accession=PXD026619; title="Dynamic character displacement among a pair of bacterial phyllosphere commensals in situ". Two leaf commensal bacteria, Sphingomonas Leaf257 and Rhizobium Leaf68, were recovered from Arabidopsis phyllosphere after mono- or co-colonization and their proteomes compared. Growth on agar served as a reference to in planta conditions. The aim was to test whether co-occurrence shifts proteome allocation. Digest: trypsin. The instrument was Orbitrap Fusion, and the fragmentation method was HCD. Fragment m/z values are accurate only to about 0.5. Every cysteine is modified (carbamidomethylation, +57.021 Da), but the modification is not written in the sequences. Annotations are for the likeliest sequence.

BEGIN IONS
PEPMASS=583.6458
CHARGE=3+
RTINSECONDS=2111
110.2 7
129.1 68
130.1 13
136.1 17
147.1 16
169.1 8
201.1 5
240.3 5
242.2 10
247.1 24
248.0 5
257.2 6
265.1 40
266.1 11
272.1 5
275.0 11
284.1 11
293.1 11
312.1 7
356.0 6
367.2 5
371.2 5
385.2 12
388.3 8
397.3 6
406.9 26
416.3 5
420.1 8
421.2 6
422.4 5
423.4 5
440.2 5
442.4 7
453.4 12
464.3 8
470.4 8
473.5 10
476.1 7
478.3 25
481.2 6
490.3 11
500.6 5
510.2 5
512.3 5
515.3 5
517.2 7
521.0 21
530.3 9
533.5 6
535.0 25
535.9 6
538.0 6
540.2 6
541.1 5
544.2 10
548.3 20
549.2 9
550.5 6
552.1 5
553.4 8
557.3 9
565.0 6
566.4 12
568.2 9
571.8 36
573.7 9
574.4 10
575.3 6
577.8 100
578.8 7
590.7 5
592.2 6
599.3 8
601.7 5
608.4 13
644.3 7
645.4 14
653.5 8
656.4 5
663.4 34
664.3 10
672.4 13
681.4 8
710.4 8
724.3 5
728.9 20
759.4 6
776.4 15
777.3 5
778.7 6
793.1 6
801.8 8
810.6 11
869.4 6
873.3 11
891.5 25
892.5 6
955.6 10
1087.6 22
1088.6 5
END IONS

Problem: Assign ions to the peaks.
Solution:
147.1 y1
284.1 y2
385.2 y3
548.3 y4
663.4 y5
776.4 y6
891.5 y7
1087.6 y9
608.4 y10++
672.4 y11++
728.9 y12++
810.6 y13++
293.1 b2
129.1 y1-H2O
530.3 y4-H2O
599.3 y10-H2O++
955.6 b8-H2O
478.3 b8-H2O++
265.1 a2
544.2 y9++ or b9++
645.4 y5-H2O or b5-NH3
577.8 precursor-H2O+++
110.2 immonium H
136.1 immonium Y
549.2 y4 iso1
664.3 y5 iso1
777.3 y6 iso1
892.5 y7 iso1
1088.6 y9 iso1

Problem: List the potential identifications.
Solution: EYLKKPVDIDYTHK (very strong, 99%)

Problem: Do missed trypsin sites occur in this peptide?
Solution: Missed cleavages: 1; C-terminal to K4.

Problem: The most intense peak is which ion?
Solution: At m/z 577.8: precursor-H2O+++, corresponding to the whole peptide after loss of water.

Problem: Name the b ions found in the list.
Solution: b2.

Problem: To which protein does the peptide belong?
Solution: Elongation factor G (fusA, A0A147J999, Sphingomonas sanguinis), residues 484 to 497.